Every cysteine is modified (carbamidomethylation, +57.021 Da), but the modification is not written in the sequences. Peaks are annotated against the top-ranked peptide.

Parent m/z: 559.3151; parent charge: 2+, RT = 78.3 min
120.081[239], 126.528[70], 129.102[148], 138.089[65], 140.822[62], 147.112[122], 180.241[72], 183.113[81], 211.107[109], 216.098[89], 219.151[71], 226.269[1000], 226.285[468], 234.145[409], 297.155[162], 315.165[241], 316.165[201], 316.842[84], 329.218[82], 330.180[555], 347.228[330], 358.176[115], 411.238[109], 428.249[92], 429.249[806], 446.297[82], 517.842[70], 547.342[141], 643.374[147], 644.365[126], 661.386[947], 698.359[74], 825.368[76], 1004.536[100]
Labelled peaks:
  147.11 y1 +K
  234.15 y2 +S
  347.23 y3 +L
  446.30 y4 +V
  547.34 y5 +T
  661.39 y6 +N
  1004.54 y9 +N[Ammonia-loss]FV
  211.11 b2 +LN[Ammonia-loss]
  358.18 b3 +F
  129.10 y1-H2O
  329.22 y3-H2O
  643.37 y6-H2O
  644.37 y6-NH3
  183.11 a2
  330.18 a3
  216.10 internal NT
  297.16 internal VNT-H2O
  315.17 internal VNT
  428.25 internal NTVL
  120.08 F immonium
Possible sequences:
#1 LN[Ammonia-loss]FVNTVLSK (75%)

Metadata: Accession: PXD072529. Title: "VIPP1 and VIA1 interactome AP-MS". The study's record names Synechocystis sp. PCC 6803 and Chlamydomonas reinhardtii. The study identifies interaction partners of the chloroplast protein VIA1 and the thylakoid remodelling factor VIPP1, using FLAG and anti-VIPP1 co-immunoprecipitation with mass spectrometry in Chlamydomonas reinhardtii under standard and high light, in wild type and via1 backgrounds, with bead-only or untagged controls. A FLAG IP of a tagged VIA1 ortholog in Synechocystis sp. PCC 6803 tests conservation. Protease for the digest: trypsin. Which fragmentation method? HCD.